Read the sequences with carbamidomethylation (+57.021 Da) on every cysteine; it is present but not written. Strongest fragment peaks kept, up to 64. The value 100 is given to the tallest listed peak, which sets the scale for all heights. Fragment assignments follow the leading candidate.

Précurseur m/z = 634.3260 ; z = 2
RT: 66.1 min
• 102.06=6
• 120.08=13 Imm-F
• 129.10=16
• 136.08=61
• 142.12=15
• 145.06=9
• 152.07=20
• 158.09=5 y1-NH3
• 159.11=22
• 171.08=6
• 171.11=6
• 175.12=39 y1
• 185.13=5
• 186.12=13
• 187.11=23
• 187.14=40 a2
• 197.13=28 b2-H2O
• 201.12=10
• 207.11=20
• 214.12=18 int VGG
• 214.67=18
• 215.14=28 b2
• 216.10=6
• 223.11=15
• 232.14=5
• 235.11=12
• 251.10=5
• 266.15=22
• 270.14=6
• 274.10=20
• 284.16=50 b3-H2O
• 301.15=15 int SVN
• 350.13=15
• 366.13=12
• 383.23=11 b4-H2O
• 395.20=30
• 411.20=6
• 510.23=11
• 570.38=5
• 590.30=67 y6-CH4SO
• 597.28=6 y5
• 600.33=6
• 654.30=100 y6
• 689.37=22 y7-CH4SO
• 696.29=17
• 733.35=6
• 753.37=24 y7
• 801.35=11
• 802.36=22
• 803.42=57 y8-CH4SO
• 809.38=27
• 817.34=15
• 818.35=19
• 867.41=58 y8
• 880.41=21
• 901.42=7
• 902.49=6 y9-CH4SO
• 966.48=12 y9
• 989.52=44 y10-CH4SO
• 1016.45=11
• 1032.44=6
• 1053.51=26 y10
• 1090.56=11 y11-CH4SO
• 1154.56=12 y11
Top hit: ITSVNVGGM[Oxidation]AFR
Confidence: 99%
Modifications: oxidation on M9
Formula: C54H90N16O17S
Precursor mass error: -1.3 ppm
Matched intensity: 54%
Cleavages seen: 8 of 11
Neutral mass: 1266.637 Da
Residues whose order the peaks leave open: G8-F11

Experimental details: Protease for the digest: trypsin. Acquisition instrument: Q Exactive HF.